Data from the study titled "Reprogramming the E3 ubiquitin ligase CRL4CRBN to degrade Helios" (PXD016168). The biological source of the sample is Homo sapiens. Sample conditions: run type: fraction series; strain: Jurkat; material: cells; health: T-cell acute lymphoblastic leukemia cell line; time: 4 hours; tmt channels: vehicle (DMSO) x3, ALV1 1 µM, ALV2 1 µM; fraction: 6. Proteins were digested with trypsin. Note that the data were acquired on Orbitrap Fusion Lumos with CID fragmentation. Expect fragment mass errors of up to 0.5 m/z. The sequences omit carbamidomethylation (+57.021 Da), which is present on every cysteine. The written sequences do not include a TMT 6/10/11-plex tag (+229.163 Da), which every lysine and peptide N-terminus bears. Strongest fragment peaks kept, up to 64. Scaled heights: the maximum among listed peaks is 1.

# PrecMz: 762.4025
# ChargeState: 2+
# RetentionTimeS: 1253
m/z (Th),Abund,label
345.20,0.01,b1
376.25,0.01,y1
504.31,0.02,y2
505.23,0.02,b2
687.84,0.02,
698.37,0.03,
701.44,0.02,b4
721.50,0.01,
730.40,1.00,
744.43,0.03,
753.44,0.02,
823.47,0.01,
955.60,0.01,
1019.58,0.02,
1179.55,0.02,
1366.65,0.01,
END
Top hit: DCPVTAM(ox)QK
Reliability: very likely
Other contenders: -
Formula: C58[13C]8H112N14[15N]2O20S2
Monoisotopic mass: 1522.7889 Da
Mass error: +1.0 ppm
Intensity explained: 6%
Bond coverage: 5 of 8
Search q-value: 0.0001
Taxon: Homo sapiens
Stretches of unproven order: P3-V4, T5-M7